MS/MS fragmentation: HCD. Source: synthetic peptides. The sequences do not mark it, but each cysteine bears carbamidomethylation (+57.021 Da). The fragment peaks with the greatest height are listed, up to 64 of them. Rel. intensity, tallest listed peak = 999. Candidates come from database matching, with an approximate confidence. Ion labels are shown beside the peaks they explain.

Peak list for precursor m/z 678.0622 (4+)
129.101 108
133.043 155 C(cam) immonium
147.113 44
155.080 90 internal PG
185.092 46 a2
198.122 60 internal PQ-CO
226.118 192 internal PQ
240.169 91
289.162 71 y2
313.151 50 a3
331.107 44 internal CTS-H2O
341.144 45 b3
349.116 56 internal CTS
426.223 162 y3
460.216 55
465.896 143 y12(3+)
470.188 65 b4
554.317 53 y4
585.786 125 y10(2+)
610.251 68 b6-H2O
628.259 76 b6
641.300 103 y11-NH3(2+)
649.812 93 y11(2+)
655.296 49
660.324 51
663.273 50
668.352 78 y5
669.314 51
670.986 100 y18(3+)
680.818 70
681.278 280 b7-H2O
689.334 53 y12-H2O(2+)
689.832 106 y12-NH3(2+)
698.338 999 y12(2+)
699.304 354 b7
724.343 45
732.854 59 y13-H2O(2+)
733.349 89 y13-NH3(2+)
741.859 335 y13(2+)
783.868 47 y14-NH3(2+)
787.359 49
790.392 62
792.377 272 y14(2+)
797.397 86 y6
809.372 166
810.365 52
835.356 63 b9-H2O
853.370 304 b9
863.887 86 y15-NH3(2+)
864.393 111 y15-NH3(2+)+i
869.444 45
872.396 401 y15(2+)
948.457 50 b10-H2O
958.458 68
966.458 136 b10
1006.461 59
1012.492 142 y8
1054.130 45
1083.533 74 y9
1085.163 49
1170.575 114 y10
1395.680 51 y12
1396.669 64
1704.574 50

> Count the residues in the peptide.
25 residues in total.

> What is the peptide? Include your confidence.
1. DPQEGTAPGICTSPQSASQENKHNR [very strong]

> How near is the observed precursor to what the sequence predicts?
theoretical_mz=678.0625; error=-0.4 ppm.

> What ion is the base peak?
Identity of m/z 698.338: y12(2+) - the last 12 residues (PQSASQENKHNR), charge 2+.

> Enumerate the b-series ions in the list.
b3, b4, b6, b7, b9 and b10.

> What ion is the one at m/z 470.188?
m/z 470.188 corresponds to b4, i.e. the first 4 residues (DPQE), charge 1+.